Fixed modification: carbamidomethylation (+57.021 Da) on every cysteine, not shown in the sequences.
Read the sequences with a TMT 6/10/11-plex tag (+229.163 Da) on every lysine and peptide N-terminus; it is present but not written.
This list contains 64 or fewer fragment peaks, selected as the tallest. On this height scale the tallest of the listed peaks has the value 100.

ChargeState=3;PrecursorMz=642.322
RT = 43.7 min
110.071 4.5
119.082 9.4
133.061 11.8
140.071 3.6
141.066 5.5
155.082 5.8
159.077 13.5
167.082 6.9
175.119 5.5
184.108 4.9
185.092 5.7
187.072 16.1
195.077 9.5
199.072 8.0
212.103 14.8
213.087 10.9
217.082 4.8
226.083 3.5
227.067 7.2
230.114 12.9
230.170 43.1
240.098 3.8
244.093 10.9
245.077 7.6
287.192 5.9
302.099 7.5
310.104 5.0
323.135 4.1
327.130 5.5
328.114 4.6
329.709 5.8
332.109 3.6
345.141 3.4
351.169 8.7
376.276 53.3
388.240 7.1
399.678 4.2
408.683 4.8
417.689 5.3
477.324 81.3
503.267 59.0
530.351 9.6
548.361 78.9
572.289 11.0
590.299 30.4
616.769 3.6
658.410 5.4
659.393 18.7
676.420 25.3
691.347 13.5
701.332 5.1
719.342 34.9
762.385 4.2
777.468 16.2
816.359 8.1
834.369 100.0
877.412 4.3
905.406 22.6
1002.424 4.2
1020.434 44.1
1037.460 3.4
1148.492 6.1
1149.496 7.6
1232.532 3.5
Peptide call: GTDSEDADQTQATK (near certain)
Elemental formula: C72[13C]8H131N19[15N]2O33; Calculated mass: 1923.9427 Da; Share of listed intensity explained: 85%; Cleavages seen: 13 of 13; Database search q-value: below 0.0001; Source protein: Zinc finger protein indra (indra, Q8IRH5); Protein positions: 359-372; Organism: Drosophila melanogaster; Neutral mass: 1923.944 Da
Marked peaks: 159.077: internal-DA-28 | 187.072: internal-DA | 199.072: internal-TD-18 | 212.103: internal-QT-18 | 217.082: internal-TD | 227.067: internal-ED-18 | 230.114: internal-QT | 230.170: intact tag | 244.093: internal-DQ | 245.077: internal-ED | 287.192: b1 | 302.099: internal-DAD | 327.130: internal-DQT-18 | 329.709: y4-18^2 | 332.109: internal-DSE | 345.141: internal-DQT | 376.276: y1 | 388.240: b2 | 477.324: y2 | 503.267: b3 | 530.351: y3-18 | 548.361: y3 | 572.289: b4-18 | 590.299: b4 | 658.410: y4-18 | 659.393: y4-17 | 676.420: y4 | 691.347: a5 | 701.332: b5-18 | 719.342: b5 | 777.468: y5 | 816.359: b6-18 | 834.369: b6 | 877.412: a7 | 905.406: b7 | 1002.424: b8-18 | 1020.434: b8 | 1148.492: b9 | 1149.496: b9 iso1

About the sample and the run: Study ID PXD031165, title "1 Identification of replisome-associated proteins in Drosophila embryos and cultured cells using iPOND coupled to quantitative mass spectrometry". In terms of species, the sample is from Drosophila melanogaster. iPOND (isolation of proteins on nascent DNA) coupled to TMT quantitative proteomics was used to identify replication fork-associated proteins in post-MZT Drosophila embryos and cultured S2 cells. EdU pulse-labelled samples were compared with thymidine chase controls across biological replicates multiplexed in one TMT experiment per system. Sample details: extract: iPOND streptavidin pull-down of EdU-labelled nascent chromatin; multiplexed conditions: EdU pulse and thymidine chase replicates. The enzyme used for digestion was trypsin. These are HCD spectra.